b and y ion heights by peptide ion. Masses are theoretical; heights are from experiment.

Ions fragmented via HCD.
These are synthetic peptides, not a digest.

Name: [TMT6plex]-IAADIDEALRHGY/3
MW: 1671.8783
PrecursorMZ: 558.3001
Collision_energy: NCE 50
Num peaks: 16
182.081 10 y1
239.103 4 y2
343.254 39 b1
376.162 22 y3
414.291 47 b2
485.328 31 b3
532.263 7 y4
600.355 100 b4
645.347 8 y5
713.440 3 b5
716.384 9 y6
828.466 9 b6
845.426 7 y7
957.509 2 b7
960.453 3 y8
1028.546 1 b8

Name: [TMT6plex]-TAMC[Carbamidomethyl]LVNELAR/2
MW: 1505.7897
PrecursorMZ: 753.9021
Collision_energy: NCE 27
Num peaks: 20
175.119 100 y1
246.156 11 y2
331.218 82 b1
359.240 59 y3
402.255 58 b2
488.283 9 y4
533.295 47 b3
602.326 26 y5
693.326 33 b4
701.394 22 y6
806.410 45 b5
814.478 18 y7
905.479 46 b6
974.509 30 y8
1019.522 16 b7
1105.549 28 y9
1148.564 36 b8
1176.586 42 y10
1261.648 15 b9
1332.685 23 b10

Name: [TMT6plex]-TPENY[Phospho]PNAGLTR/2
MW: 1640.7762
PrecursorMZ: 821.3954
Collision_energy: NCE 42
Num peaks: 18
175.119 48 y1
276.167 15 y2
331.218 100 b1
389.251 8 y3
428.271 2 b2
446.272 22 y4
517.309 20 y5
557.313 15 b3
631.352 4 y6
671.356 25 b4
728.405 37 y7
914.386 18 b5
971.435 6 y8
1085.478 9 y9
1125.482 2 b7
1196.519 7 b8
1253.540 2 b9
1311.573 18 y11

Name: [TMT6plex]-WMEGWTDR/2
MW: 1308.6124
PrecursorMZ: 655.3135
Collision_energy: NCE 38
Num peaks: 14
175.119 100 y1
290.146 5 y2
391.194 3 y3
416.250 23 b1
547.290 11 b2
577.273 2 y4
634.294 19 y5
676.333 12 b3
733.354 16 b4
763.337 4 y6
894.377 9 y7
919.433 4 b5
1020.481 2 b6
1135.508 8 b7

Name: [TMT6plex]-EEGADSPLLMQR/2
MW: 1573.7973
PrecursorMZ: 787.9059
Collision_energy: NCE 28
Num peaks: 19
175.119 50 y1
303.178 8 y2
359.213 34 b1
434.218 6 y3
488.255 23 b2
545.277 8 b3
547.302 6 y4
731.341 77 b5
757.439 16 y6
818.373 35 b6
844.471 100 y7
959.498 7 y8
1028.510 41 b8
1030.535 6 y9
1087.556 29 y10
1141.594 17 b9
1216.599 19 y11
1272.634 7 b10
1400.693 23 b11

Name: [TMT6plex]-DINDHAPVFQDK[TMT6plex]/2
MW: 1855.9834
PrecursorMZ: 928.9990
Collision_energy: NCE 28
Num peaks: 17
345.197 19 b1
376.276 75 y1
458.281 8 b2
491.303 15 y2
572.324 11 b3
619.361 11 y3
687.351 95 b4
756.904 9 y11++
766.430 17 y4
824.410 40 b5
895.447 72 b6
962.551 100 y6
1033.588 30 y7
1091.568 7 b8
1170.647 43 y8
1399.717 7 y10
1481.722 19 b11